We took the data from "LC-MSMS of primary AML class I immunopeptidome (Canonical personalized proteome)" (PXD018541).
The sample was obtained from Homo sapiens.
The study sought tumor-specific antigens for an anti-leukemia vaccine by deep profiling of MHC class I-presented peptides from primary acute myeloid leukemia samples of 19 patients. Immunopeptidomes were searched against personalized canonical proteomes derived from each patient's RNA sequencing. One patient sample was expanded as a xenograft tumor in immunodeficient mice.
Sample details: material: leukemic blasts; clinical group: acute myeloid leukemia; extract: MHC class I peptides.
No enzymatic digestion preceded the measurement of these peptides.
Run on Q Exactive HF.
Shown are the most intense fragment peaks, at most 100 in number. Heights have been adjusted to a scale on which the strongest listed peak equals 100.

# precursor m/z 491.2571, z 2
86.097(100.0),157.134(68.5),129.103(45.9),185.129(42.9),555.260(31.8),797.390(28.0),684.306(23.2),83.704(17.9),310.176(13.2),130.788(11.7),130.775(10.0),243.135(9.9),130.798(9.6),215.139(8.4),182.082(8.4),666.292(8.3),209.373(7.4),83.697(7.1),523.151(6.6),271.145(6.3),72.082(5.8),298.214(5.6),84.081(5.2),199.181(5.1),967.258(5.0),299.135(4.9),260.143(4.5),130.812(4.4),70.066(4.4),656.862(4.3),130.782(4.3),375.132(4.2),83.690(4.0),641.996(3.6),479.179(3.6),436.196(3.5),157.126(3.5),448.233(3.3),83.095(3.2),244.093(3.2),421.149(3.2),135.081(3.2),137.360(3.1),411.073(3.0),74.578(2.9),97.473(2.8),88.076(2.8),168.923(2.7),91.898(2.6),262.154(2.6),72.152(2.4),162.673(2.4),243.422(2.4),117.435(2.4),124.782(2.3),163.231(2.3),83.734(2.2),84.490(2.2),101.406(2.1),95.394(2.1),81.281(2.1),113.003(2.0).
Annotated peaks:
84.081,imm K-17
86.097,imm L/I
157.134,a2
182.082,y1
185.129,b2
215.139,int. IE-28
243.135,int. IE
244.093,int. EGG
260.143,int. MK
298.214,b3
310.176,y2
375.132,int. EGGM
555.260,y5
666.292,y6-18
684.306,y6
797.390,y7
First choice: ALIEGGMKY
Assignment confidence: high, 99%
Mods: none | Theoretical neutral mass: 980.5001 Da | Precursor error: -0.5 ppm | Matched intensity: 60% | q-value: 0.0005 | Observed mass: 980.500 Da | Residues whose order the peaks leave open: A1-L2, G5-M7